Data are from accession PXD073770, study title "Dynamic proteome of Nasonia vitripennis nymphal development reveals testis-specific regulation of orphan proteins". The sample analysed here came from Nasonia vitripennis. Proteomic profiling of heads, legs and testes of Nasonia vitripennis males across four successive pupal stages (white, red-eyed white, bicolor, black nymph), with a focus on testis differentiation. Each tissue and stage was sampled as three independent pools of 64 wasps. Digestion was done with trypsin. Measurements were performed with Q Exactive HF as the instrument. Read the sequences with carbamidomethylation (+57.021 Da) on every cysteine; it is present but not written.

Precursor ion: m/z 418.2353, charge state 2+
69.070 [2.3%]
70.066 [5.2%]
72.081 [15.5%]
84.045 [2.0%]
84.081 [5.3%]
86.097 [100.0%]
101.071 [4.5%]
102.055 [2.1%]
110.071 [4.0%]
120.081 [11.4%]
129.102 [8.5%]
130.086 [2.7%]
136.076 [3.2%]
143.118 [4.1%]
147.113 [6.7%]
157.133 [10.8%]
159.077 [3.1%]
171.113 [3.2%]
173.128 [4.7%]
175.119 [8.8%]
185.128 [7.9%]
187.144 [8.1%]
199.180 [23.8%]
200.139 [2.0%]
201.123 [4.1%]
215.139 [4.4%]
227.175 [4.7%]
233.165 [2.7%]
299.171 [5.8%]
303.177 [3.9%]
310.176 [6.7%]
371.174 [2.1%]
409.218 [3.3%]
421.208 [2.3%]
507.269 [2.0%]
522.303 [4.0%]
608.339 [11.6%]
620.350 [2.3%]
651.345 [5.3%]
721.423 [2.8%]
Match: LAELSFR
Reliability: 45%
Next best: IAELSFR (45%)
What each peak is, taking the likeliest candidate: 86.10: immonium L/I, 120.08: immonium F, 157.13: a2+, 175.12: y1+, 185.13: b2+, 651.35: y5+, 173.13: int(LS-CO), 201.12: int(LS), 522.30: y4+, 409.22: y3+, 102.06: immonium E, 84.05: immonium E-H2O